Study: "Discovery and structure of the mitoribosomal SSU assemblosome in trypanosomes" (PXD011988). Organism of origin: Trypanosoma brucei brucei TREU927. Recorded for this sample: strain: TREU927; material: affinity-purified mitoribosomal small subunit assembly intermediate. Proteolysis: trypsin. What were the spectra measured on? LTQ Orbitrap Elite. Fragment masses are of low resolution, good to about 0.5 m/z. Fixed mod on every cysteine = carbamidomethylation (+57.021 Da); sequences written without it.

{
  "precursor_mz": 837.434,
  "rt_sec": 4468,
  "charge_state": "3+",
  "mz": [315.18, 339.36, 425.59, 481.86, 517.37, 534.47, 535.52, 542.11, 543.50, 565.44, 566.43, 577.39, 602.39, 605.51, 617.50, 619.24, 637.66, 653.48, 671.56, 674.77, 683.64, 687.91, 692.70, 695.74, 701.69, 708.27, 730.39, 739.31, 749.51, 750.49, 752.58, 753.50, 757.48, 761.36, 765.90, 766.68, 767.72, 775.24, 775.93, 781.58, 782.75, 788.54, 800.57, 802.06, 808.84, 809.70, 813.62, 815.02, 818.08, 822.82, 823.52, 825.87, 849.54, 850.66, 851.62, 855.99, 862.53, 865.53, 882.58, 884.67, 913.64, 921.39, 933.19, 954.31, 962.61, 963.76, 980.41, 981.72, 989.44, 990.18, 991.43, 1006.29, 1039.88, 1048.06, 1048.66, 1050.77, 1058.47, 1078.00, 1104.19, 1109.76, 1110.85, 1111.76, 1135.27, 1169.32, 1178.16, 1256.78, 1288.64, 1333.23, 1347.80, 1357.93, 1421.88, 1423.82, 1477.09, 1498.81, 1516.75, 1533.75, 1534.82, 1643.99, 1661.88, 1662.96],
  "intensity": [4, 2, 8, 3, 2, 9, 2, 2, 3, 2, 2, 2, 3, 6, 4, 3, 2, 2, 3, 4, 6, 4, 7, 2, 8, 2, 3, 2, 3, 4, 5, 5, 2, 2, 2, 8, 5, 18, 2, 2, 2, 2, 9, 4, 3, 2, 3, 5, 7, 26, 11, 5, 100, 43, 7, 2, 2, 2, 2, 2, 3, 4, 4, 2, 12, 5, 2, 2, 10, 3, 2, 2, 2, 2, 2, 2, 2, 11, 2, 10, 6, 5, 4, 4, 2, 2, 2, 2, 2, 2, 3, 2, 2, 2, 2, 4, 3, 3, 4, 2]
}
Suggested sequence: ENIWKEPQQTFFLPFAPYVR (high, 99%)
PTMs: none
Chemical formula: C122H172N28O30
Bond coverage: 12 of 19
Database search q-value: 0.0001
Protein's organism: Trypanosoma brucei
Labelled peaks: 339.36 = b3-H2O, 425.59 = y7++, 534.47 = y4, 535.52 = y4 isotope, 543.50 = b4, 605.51 = y5, 671.56 = b5, 701.69 = b11++, 752.58 = y6, 775.24 = b12++, 800.57 = b6, 822.82 = b13-H2O++, 849.54 = y7, 850.66 = y7 isotope, 962.61 = y8, 963.76 = y8 isotope, 989.44 = b16++, 1078.00 = y17++, 1109.76 = y9, 1110.85 = y9 isotope, 1256.78 = y10, 1357.93 = y11, 1643.99 = b13-H2O, 1661.88 = b13, 1662.96 = b13 isotope